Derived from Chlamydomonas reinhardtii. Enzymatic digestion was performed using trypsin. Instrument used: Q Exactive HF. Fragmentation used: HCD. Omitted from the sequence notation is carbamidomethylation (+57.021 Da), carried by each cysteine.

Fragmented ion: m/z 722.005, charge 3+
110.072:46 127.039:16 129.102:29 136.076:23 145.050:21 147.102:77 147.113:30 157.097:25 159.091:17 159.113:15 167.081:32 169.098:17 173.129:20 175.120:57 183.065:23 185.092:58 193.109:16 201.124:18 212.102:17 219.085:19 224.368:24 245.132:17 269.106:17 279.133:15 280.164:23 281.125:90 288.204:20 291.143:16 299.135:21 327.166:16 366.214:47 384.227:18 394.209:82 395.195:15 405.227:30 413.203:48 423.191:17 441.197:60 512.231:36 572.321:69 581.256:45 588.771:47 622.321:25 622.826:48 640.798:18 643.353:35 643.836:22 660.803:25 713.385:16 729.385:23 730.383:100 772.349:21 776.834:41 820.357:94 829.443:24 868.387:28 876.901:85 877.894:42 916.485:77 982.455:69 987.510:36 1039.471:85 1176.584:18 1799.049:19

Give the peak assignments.
110.07	imm H
175.12	y1
212.10	b3
281.13	b4-H2O
299.14	b4
394.21	b5-H2O
405.23	y3
588.77	y12^2
660.80	y14^2
713.39	b8
776.83	y16^2
820.36	y17^2
868.39	y9-NH3
876.90	y18^2
982.46	y10
1039.47	y11

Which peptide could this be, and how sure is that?
GGPSILSTMSGHGPGGGGHDVMR (confidence 99%)